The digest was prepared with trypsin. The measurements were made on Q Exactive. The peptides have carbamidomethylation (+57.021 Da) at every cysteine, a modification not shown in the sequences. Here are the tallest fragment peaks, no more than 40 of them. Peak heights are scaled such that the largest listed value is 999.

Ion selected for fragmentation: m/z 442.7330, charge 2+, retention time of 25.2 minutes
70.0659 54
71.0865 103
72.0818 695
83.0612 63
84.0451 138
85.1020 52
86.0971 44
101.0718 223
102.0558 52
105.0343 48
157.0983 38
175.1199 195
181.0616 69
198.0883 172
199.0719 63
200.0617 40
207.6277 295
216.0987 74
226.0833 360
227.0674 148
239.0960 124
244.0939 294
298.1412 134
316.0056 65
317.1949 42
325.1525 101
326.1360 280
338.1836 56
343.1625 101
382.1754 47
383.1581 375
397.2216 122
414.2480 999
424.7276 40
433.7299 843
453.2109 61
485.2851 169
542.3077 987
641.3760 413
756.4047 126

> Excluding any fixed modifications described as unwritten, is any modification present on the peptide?
Modifications to report: none.

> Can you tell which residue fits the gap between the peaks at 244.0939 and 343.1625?
The gap comes to 99.0686. The residue that fits is valine (V), residue mass 99.0684.

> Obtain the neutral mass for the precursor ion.
Mass (neutral) 883.451 Da, computed as (m/z − 1.00728) × 2.

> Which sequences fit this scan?
QDVGAPAAR (almost certain)

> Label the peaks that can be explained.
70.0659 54 imm P
71.0865 103 unassigned
72.0818 695 imm V
83.0612 63 unassigned
84.0451 138 imm Q-17
85.1020 52 unassigned
86.0971 44 unassigned
101.0718 223 a1
102.0558 52 unassigned
105.0343 48 unassigned
157.0983 38 int(VG)
175.1199 195 y1
181.0616 69 unassigned
198.0883 172 unassigned
199.0719 63 unassigned
200.0617 40 unassigned
207.6277 295 y4(2+)
216.0987 74 a2
226.0833 360 b2-18
227.0674 148 b2-17
239.0960 124 unassigned
244.0939 294 b2
298.1412 134 unassigned
316.0056 65 unassigned
317.1949 42 y3
325.1525 101 b3-18
326.1360 280 b3-17
338.1836 56 unassigned
343.1625 101 b3
382.1754 47 b4-18
383.1581 375 b4-17
397.2216 122 y4-17
414.2480 999 y4
424.7276 40 unassigned
433.7299 843 precursor-18(2+)
453.2109 61 b5-18
485.2851 169 y5
542.3077 987 y6
641.3760 413 y7
756.4047 126 y8